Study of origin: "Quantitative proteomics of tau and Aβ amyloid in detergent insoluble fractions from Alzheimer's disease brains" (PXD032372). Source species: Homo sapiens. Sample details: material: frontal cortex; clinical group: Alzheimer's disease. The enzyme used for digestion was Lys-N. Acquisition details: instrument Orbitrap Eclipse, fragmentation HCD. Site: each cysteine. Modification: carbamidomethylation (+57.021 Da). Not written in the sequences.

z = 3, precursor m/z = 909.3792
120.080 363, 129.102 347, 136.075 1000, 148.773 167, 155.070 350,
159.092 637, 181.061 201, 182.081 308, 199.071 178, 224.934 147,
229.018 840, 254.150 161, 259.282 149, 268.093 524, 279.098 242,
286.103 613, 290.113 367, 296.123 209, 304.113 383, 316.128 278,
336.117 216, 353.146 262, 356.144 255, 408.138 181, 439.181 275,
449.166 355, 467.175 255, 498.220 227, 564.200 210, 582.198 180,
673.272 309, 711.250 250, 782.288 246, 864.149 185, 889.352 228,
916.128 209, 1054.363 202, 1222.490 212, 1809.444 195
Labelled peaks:
182.08  y1 +Y
296.12  y2 +N
353.15  y3 +G
304.11  b3 +[Acetyl]-SSS
467.18  b4 +Y
582.20  b5 +D
711.25  b6 +E
782.29  b7 +A
279.10  y2-NH3
336.12  y3-NH3
199.07  b2-H2O
286.10  b3-H2O
449.17  b4-H2O
564.20  b5-H2O
439.18  a4
316.13  int(WE)
356.14  int(PEE)
408.14  int(YDE)
673.27  int(PEETTD)
120.08  immonium F
136.08  immonium Y
159.09  immonium W
Top hit: [Acetyl]-SSSYDEASLAPEETTDSFWEVGNY
ID confidence: strong, 90%
Modified residues: acetylation on the N-terminus
Calculated mass: 2725.1191 Da
Mass error: -1.2 ppm
Intensity explained: 60%
Backbone bonds with an ion: 8 of 23
Source protein: Protein kinase C and casein kinase substrate in neurons protein 1 (PACSIN1, Q9BY11)
Residues: 2-25
Taxon: Homo sapiens
Measured neutral mass: 2725.116 Da